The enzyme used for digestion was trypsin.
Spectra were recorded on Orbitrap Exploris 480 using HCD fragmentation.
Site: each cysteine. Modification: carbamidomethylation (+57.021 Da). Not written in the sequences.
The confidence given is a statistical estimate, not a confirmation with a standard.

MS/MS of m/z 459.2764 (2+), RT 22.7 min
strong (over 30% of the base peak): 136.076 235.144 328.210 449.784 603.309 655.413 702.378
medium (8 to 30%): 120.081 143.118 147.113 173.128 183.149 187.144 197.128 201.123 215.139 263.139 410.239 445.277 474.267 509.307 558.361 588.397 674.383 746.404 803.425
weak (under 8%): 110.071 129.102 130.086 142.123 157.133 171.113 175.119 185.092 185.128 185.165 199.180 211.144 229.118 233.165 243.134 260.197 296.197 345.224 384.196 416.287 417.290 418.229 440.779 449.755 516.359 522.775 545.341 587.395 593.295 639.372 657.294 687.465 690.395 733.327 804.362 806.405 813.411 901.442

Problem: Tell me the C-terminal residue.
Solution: K, lysine.

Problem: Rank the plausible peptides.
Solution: YVPIAQVK [0.95]

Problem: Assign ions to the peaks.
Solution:
* 328.21 = y6++
* 655.41 = y6+
* 235.14 = a2+
* 136.08 = immonium Y
* 445.28 = y4+
* 147.11 = y1+
* 183.15 = PI-CO internal
* 263.14 = b2+
* 509.31 = PIAQV internal
* 558.36 = y5+
* 410.24 = PIAQ internal
* 197.13 = VP internal
* 129.10 = y1-H2O+
* 130.09 = y1-NH3+
* 211.14 = PI internal
* 157.13 = IA-CO internal
* 185.13 = IA internal